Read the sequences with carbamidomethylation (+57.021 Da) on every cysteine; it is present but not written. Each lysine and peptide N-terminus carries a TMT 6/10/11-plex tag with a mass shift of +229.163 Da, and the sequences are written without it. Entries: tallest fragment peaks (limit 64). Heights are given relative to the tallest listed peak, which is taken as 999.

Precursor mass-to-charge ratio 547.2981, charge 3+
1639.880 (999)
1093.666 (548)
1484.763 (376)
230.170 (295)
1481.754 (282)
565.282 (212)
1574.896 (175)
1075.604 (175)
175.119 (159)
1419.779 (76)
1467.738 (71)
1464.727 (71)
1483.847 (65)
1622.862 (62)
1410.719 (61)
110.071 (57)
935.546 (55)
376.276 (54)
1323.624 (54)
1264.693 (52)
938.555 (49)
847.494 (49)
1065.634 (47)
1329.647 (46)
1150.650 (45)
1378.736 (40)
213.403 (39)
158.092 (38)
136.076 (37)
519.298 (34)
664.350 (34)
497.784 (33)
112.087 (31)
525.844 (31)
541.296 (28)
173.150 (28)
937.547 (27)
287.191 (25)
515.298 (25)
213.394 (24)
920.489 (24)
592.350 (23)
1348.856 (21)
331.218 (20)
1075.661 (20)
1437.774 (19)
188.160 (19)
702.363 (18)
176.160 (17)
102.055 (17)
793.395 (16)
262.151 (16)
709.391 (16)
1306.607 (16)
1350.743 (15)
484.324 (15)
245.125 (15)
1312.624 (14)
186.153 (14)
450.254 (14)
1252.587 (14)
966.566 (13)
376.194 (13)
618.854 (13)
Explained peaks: y1+ (175.12), y2+ (262.15), y3+ (376.19), y5+ (847.49), y7+ (1075.60), b1+ (287.19), b2+ (450.25), b3+ (565.28), b4+ (664.35), b5+ (793.40), b6+ (1150.65), b7+ (1264.69), b8+ (1378.74), y1-NH3+ (158.09), y2-NH3+ (245.13), a8+ (1350.74), parent-H2O+++ (541.30), parent+ (1639.88), E immonium (102.06), R-NH3 immonium (112.09), Y immonium (136.08), whole tag (230.17)
Top hit: GYDVEKNNSR - 99%
Chemical formula: C64[13C]8H116N18[15N]2O23 | Theoretical neutral mass: 1638.8731 Da | Error: -0.4 ppm | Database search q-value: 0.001 | Specificity: one end was not made by the enzyme | Residues whose order the peaks leave open: none

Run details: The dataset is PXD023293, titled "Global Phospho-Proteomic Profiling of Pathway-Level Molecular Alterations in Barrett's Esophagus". The sample comes from Homo sapiens. The sample: material: esophageal biopsy; multiplexed: Barrett's esophagus, paired adjacent normal and non-Barrett's control biopsies. The sample was digested using trypsin. The mass spectrometer used for acquisition was Q Exactive HF-X. Peaks come from MaxQuant's processed lists, in which most multiply charged fragments are given as 1+.